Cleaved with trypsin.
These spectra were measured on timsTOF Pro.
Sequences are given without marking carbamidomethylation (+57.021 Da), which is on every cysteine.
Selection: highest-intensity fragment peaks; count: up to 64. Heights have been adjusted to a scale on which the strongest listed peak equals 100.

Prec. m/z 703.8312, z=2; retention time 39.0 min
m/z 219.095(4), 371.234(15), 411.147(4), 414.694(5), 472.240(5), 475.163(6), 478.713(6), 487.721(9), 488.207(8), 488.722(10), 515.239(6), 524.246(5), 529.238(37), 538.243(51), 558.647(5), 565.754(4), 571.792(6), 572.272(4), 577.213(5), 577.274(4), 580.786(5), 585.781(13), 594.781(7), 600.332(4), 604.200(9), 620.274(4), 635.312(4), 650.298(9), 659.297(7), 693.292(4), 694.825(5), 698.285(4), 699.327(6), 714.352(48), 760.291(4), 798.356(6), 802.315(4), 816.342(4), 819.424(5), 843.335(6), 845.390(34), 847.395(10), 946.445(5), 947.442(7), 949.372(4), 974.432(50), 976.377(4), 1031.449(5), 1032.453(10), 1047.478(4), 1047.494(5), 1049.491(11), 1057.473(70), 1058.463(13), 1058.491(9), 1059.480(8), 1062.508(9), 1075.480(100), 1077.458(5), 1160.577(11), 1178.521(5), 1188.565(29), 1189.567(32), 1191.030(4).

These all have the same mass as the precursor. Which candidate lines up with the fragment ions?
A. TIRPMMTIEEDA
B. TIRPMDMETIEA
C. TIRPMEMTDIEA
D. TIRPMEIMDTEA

Candidate B. Ion matches (b and y): 1 for A, 10 for B, 6 for C and 4 for D.

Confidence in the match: confident
Ions assigned: 219.10: y2 | 371.23: b3 | 475.16: int PMDM | 478.71: b8-18^2 | 487.72: b8^2 | 529.24: b9-18^2 | 538.24: b9^2 | 585.78: b10-18^2 | 594.78: b10^2 | 604.20: int PMDME | 650.30: b11-18^2 | 694.83: parent-18^2 | 714.35: b6 | 845.39: b7 | 974.43: b8 | 1047.48: a9 | 1057.47: b9-18 | 1075.48: b9 | 1188.57: b10 | 1189.57: b10 M+1